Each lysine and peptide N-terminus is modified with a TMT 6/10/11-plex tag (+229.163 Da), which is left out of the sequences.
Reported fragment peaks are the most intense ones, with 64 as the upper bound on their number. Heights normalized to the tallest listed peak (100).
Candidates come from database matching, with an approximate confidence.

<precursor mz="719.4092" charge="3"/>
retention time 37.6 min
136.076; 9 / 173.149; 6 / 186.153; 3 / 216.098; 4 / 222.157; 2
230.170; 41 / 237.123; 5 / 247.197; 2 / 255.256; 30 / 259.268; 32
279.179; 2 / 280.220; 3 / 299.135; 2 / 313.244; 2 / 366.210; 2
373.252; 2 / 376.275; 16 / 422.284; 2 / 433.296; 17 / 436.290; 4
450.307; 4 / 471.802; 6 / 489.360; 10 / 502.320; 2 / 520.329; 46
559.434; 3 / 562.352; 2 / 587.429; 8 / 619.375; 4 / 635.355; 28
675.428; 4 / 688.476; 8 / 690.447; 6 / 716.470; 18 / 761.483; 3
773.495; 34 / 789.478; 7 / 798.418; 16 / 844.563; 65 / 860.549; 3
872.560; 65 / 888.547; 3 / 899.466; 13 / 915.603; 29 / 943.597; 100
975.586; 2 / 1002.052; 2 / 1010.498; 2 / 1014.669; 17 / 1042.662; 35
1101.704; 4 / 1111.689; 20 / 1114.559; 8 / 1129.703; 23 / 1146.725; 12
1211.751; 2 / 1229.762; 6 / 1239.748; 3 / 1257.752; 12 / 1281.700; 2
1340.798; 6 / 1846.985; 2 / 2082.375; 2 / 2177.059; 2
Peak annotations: 376.275: y1 | 433.296: y2 | 520.329: y3 | 635.355: y4 | 798.418: y5 | 899.466: y6 | 1114.559: y8 | 587.429: b1 | 716.470: b2 | 773.495: b3 | 872.560: b4 | 943.597: b5 | 1042.662: b6 | 1129.703: b7 | 1257.752: b8 | 502.320: y3-H2O | 1010.498: y7-NH3 | 1111.689: b7-H2O | 1239.748: b8-H2O | 1340.798: b9-H2O | 559.434: a1 | 688.476: a2 | 844.563: a4 | 915.603: a5 | 1014.669: a6 | 1101.704: a7 | 1229.762: a8 | 216.098: internal SQ | 136.076: immonium Y | 230.170: intact tag
Match: KEGVAVSQTYDSGK
Confidence in the match: 0.99
Other candidates: n/a
Modifications: only the fixed ones; Formula: C86[13C]12H161N20[15N]3O30; Calculated monoisotopic mass: 2155.2093 Da; Cleavages seen: 13 of 13; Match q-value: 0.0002; Stretches of unproven order: none

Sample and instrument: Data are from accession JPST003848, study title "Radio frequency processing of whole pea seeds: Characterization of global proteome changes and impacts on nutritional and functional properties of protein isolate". Organism: Lathyrus oleraceus subsp. oleraceus. Conditions of this sample: material: seed protein isolate. For digestion, trypsin was used. Acquisition was done on Q Exactive.